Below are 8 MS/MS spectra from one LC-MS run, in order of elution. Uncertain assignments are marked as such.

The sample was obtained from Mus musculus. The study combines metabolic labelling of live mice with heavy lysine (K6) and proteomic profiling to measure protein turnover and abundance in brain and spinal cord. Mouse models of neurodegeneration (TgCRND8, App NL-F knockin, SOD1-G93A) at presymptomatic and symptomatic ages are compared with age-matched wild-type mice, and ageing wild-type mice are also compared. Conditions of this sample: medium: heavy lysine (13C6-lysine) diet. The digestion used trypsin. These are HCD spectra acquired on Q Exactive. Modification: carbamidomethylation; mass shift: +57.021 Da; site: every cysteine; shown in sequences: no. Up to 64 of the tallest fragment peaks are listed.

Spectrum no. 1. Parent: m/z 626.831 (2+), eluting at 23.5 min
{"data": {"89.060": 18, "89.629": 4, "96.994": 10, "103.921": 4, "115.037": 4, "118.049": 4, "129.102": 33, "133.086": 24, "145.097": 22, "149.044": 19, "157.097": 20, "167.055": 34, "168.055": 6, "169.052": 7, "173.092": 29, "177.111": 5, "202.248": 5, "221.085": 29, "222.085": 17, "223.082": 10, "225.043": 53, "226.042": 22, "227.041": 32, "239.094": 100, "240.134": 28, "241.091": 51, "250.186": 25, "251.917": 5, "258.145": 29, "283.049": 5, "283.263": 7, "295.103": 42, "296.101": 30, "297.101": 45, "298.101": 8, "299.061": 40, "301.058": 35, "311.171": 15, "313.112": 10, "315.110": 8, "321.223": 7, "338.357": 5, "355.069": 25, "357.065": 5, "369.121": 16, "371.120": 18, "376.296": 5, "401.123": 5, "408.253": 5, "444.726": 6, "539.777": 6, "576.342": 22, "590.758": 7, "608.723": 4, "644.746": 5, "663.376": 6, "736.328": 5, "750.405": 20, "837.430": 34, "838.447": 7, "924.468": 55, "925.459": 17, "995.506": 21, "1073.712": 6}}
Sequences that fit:
  GVTASSSSPASAPK(+6.02) 99%
Calculated mass: 1251.6402 Da | Intensity explained: 27% | Taxon: Mus musculus
Peak assignments: 924.47 (y10) | 837.43 (y9) | 129.10 (a2) | 258.15 (b3) | 240.13 (b3-H2O) | 250.19 (y2) | 576.34 (y6) | 995.51 (y11) | 157.10 (b2) | 750.41 (y8) | 311.17 (b4-H2O) | 321.22 (y3) | 539.78 (y12-H2O^2) | 663.38 (y7) | 408.25 (y4)

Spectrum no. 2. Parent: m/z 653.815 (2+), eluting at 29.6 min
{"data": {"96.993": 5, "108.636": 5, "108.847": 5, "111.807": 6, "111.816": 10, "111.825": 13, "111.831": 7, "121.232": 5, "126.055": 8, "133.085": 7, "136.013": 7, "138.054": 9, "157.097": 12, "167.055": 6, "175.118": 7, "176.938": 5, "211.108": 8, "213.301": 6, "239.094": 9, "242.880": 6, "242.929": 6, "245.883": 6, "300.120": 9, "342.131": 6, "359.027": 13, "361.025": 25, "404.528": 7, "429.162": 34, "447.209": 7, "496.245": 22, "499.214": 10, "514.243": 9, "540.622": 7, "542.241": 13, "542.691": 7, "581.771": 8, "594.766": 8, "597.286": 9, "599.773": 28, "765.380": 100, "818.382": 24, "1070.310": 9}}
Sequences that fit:
  SPDELPATGGDGGK(+6.02) 80%
Peak assignments: 765.38 (y9) | 429.16 (b4) | 496.25 (y6) | 542.24 (b5) | 157.10 (a2) | 499.21 (int(PATGGD)) | 597.29 (y7) | 300.12 (b3) | 342.13 (int(PDE))

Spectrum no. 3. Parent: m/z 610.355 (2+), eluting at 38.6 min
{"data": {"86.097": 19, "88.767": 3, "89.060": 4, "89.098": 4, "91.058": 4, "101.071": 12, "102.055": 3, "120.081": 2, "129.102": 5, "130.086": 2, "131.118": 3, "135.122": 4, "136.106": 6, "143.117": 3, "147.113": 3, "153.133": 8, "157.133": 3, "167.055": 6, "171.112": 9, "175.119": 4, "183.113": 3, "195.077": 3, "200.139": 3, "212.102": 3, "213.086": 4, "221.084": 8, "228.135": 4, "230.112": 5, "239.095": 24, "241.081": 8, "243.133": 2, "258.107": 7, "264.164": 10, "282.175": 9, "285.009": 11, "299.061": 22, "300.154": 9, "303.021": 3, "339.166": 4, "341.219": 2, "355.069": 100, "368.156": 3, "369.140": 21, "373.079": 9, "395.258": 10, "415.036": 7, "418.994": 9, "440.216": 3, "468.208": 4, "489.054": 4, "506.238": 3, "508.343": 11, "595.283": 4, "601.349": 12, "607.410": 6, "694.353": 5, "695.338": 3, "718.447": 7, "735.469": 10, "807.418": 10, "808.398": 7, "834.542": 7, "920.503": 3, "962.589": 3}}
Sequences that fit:
  QEQVQVLIEK(+6.02) 99%
Calculated mass: 1218.6915 Da | Intensity explained: 39%
Peak assignments: 369.14 (b3-NH3) | 86.10 (immonium L/I) | 601.35 (prec-H2O^2) | 101.07 (a1) | 508.34 (y4) | 264.16 (y2-H2O) | 735.47 (y6) | 395.26 (y3) | 282.18 (y2) | 153.13 (y1) | 241.08 (b2-NH3) | 834.54 (y7) | 258.11 (b2) | 718.45 (y6-NH3) | 136.11 (y1-NH3) | 607.41 (y5) | 230.11 (a2) | 694.35 (b6-H2O) | 468.21 (b4-NH3) | 595.28 (b5-H2O) | 135.12 (y1-H2O) | 695.34 (b6-NH3) | 102.06 (immonium E) | 962.59 (y8) | 368.16 (b3-H2O) | 341.22 (int(QVL))

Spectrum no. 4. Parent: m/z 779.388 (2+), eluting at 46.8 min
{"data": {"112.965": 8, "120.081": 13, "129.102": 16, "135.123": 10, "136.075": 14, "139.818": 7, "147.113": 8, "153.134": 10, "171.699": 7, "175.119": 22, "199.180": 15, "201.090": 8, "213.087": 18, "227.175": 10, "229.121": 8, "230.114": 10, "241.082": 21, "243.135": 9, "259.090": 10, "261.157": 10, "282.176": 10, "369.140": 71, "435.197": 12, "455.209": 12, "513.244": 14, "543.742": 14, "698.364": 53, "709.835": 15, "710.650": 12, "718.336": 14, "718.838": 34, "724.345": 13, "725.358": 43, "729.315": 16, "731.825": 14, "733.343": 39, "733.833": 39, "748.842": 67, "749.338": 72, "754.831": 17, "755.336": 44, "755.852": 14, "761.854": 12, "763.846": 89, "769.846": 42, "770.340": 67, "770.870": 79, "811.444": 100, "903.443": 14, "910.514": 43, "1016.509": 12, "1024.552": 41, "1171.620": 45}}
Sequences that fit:
  EEQFNVLSSELEK(+6.02) 99%
Calculated mass: 1556.7665 Da | Intensity explained: 37% | Taxon: Mus musculus
Peak assignments: 811.44 (y7) | 770.87 (prec-NH3^2) | 369.14 (b3-H2O) | 698.36 (y6) | 1171.62 (y10) | 910.51 (y8) | 1024.55 (y9) | 241.08 (b2-H2O) | 729.32 (b6-H2O) | 120.08 (immonium F) | 135.12 (y1-H2O) | 282.18 (y2) | 153.13 (y1) | 259.09 (b2)

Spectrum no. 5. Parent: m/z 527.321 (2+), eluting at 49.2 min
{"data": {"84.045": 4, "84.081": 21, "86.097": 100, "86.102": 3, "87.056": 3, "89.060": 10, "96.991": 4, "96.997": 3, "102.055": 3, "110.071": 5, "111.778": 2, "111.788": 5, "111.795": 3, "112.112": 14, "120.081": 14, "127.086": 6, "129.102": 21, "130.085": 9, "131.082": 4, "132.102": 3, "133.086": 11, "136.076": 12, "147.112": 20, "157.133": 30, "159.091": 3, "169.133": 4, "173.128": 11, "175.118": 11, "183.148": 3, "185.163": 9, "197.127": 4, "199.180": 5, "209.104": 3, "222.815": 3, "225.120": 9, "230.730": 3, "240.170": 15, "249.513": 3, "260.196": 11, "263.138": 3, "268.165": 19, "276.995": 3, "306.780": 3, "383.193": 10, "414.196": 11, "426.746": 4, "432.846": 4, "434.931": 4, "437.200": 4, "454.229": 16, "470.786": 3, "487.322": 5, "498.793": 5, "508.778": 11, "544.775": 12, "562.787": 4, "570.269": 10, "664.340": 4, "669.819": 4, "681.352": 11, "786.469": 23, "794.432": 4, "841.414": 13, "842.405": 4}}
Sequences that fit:
  (+26.02)-LQDAINILK 90%
Calculated mass: 1052.6230 Da | Intensity explained: 53% | Taxon: Mus musculus
Peak assignments: 86.10 (immonium L/I) | 786.47 (y7) | 84.08 (immonium K-NH3) | 129.10 (y1-H2O) | 147.11 (y1) | 268.17 (b2) | 454.23 (b4) | 240.17 (a2) | 112.11 (a1) | 414.20 (int(DAIN)) | 681.35 (b6) | 260.20 (y2) | 383.19 (b3) | 130.09 (y1-NH3) | 487.32 (y4) | 794.43 (b7) | 437.20 (b4-NH3) | 84.05 (immonium Q-NH3) | 87.06 (immonium N)

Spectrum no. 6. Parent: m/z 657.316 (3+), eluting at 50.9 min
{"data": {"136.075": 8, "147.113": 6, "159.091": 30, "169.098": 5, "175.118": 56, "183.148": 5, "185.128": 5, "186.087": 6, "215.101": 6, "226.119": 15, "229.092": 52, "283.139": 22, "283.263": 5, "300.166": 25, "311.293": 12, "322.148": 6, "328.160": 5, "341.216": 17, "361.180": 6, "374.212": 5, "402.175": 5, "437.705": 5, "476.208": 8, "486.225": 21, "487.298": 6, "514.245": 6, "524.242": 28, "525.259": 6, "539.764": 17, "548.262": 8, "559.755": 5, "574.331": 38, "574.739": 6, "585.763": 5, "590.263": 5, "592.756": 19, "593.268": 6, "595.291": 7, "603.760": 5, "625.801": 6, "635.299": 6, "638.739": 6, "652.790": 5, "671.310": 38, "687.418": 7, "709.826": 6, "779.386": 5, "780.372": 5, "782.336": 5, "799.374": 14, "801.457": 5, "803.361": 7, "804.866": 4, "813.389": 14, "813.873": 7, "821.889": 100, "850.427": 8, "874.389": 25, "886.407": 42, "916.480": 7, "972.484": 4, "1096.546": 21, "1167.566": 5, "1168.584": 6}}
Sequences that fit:
  GGNVPQLDAPISQFYADR with a sodium ion in place of a proton (+21.982 Da); the site is not settled 90%
Peak assignments: 821.89 (y14^2) | 175.12 (y1) | 229.09 (b3) | 886.41 (y7) | 671.31 (y5) | 524.24 (y4) | 300.17 (a4) | 874.39 (b9) | 1096.55 (y9) | 539.76 (y9-H2O^2) | 226.12 (int(PQ)) | 799.37 (y6) | 813.39 (y14-NH3^2) | 136.08 (immonium Y) | 476.21 (int(PQLD(+21.98))) | 803.36 (b8) | 361.18 (y3) | 328.16 (b4) | 652.79 (y11^2) | 782.34 (y6-NH3) | 1167.57 (y10) | 169.10 (int(AP))

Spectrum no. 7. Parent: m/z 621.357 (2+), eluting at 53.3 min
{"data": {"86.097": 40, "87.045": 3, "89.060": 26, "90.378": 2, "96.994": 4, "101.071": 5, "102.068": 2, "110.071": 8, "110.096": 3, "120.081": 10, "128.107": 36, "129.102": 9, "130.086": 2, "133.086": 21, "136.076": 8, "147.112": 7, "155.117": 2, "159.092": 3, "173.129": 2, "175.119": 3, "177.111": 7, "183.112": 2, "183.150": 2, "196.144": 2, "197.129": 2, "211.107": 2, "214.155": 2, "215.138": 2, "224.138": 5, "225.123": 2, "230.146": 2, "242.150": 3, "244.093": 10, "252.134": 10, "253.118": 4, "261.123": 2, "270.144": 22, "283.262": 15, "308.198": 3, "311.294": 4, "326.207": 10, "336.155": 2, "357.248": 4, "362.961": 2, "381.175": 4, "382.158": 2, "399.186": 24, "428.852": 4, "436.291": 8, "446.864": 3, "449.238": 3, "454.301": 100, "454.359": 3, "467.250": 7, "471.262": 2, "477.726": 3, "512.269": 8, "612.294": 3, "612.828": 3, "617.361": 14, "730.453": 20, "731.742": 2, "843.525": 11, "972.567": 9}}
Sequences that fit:
  (+42.01)-LNEILYPPLK 70%
Peak assignments: 454.30 (y4) | 86.10 (immonium L/I) | 128.11 (a1) | 399.19 (b3) | 270.14 (b2) | 730.45 (y6) | 617.36 (y5) | 843.53 (y7) | 252.13 (b2-H2O) | 244.09 (int(NE)) | 972.57 (y8) | 129.10 (y1-H2O) | 512.27 (b4) | 436.29 (y4-H2O) | 136.08 (immonium Y) | 147.11 (y1) | 253.12 (b2-NH3) | 381.18 (b3-H2O) | 357.25 (y3) | 242.15 (a2) | 308.20 (int(PPL)) | 382.16 (b3-NH3) | 261.12 (int(YP)) | 471.26 (int(LYPP)) | 130.09 (y1-NH3)

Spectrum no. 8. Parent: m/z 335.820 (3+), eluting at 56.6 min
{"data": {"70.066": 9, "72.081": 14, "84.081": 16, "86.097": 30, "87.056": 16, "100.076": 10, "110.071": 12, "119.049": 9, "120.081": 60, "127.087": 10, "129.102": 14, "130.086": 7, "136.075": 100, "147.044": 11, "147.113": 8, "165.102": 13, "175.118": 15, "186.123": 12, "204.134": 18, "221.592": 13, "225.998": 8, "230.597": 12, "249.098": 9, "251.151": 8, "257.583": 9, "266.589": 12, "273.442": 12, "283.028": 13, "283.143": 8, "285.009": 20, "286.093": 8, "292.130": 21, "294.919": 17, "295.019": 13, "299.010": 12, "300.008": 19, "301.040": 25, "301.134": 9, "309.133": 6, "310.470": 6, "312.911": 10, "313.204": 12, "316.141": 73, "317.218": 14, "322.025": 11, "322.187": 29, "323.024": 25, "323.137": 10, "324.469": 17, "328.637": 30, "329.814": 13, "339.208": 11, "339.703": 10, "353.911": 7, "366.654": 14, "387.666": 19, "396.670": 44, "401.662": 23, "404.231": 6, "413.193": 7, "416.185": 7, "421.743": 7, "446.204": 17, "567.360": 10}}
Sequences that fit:
  NVFDGIFR with a calcium ion in place of two protons (+37.947 Da) (unlocalised) 90%
Taxon: Mus musculus
Peak assignments: 120.08 (immonium F) | 396.67 (y6^2) | 86.10 (immonium L/I) | 322.19 (y2) | 387.67 (y6-H2O^2) | 446.20 (y7^2) | 87.06 (a1) | 175.12 (y1) | 72.08 (immonium V) | 329.81 (prec-H2O^3) | 186.12 (a2) | 323.14 (y5^2)